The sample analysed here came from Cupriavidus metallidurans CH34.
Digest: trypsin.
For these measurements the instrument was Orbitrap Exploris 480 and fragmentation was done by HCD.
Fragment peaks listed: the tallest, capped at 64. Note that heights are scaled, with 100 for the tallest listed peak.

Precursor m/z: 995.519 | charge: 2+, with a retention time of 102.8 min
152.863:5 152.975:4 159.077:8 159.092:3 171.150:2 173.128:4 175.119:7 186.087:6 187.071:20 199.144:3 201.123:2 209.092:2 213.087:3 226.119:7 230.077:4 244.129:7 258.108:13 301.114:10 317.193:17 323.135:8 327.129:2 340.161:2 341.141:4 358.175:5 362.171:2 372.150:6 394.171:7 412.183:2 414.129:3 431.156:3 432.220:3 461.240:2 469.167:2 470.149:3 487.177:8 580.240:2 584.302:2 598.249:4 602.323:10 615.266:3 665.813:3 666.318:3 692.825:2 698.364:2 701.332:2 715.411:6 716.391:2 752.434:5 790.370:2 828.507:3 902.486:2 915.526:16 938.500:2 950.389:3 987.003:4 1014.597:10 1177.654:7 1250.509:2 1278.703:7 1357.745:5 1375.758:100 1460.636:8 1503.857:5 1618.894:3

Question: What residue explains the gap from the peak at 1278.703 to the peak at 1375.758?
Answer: The distance between the peaks is 97.055, which fits the residue mass of proline (P), 97.053.

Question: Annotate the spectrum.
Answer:
mz,ion
175.119,y1 +R
317.193,y3 +AA
432.220,y4 +D
602.323,y6 +GL
715.411,y7 +L
915.526,y9 +SL
1014.597,y10 +V
1177.654,y11 +Y
1278.703,y12 +T
1375.758,y13 +P
1503.857,y14 +K
752.434,y14^2+
1618.894,y15 +D
902.486,y17^2+ +AN
187.071,b2 +DA
258.108,b3 +A
372.150,b4 +N
487.177,b5 +D
615.266,b6 +K
1357.745,y13-18
469.167,b5-18
470.149,b5-17
598.249,b6-17
159.077,a2
987.003,precursor-17^2+
173.128,int(SL-28)
186.087,int(AN)
201.123,int(SL)
230.077,int(ND)
244.129,int(DK)
301.114,int(AND)
358.175,int(NDK)
362.171,int(PTY)
461.240,int(PTYV)

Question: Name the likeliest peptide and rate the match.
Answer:
- DAANDKPTYVSLLGLDAAR [99%]

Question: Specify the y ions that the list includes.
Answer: y1, y3, y4, y6, y7, y9, y10, y11, y12, y13, y14, y15 and y17.

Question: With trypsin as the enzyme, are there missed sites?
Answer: No, none.